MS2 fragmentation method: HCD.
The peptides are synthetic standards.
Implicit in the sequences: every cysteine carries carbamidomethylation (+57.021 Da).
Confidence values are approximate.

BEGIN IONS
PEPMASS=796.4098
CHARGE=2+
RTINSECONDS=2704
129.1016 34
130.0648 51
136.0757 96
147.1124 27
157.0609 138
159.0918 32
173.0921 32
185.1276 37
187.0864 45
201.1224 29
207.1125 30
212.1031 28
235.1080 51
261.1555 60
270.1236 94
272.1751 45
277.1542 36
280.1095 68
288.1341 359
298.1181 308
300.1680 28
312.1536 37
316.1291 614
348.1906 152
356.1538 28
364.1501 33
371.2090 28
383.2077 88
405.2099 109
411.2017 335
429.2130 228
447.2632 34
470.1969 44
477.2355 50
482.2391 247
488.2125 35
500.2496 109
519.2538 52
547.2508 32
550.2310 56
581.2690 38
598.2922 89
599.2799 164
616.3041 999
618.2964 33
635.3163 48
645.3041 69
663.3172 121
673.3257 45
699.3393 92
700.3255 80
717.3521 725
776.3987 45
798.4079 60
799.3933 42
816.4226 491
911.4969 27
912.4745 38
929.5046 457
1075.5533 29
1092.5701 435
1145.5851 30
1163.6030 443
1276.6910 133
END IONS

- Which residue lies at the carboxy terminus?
  K = lysine.

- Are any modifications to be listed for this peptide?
  No reportable modification.

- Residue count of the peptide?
  14 amino acid residues.

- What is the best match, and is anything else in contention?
  EWIAYLVTPNGSNK
Assignment confidence: confident, 99%

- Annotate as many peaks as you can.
  616.3041 [y6] | 717.3521 [y7] | 316.1291 [b2] | 816.4226 [y8] | 929.5046 [y9] | 1163.6030 [y11] | 1092.5701 [y10] | 288.1341 [a2] | 411.2017 [b3-H2O] | 298.1181 [b2-H2O] | 482.2391 [b4-H2O] | 429.2130 [b3] | 599.2799 [y6-NH3] | 348.1906 [y3] | 1276.6910 [y12] | 663.3172 [b5] | 405.2099 [y4] | 500.2496 [b4] | 136.0757 [immonium Y] | 699.3393 [y7-H2O] | 598.2922 [y6-H2O] | 700.3255 [y7-NH3] | 645.3041 [b5-H2O] | 261.1555 [y2] | 798.4079 [y8-H2O] | 519.2538 [y5] | 235.1080 [int. AY] | 635.3163 [a5] | 776.3987 [b6] | 272.1751 [int. WI-CO] | 470.1969 [int. PNGSN] | 799.3933 [y8-NH3] | 912.4745 [y9-NH3] | 185.1276 [int. IA] | 277.1542 [int. YL] | 447.2632 [int. AYLV] | 129.1016 [y1-H2O] | 159.0918 [immonium W] | 207.1125 [int. AY-CO] | 1145.5851 [y11-H2O] | 201.1224 [int. VT] | 1075.5533 [y10-NH3] | 371.2090 [int. WIA] | 300.1680 [int. WI] | 356.1538 [int. PNGS] | 212.1031 [int. PN] | 911.4969 [y9-H2O] | 147.1124 [y1]

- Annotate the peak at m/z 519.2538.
  The peak at m/z 519.2538 belongs to y5, i.e. the last 5 residues (NGSNK), charge 1+.

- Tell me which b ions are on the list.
  b2, b3, b4, b5 and b6.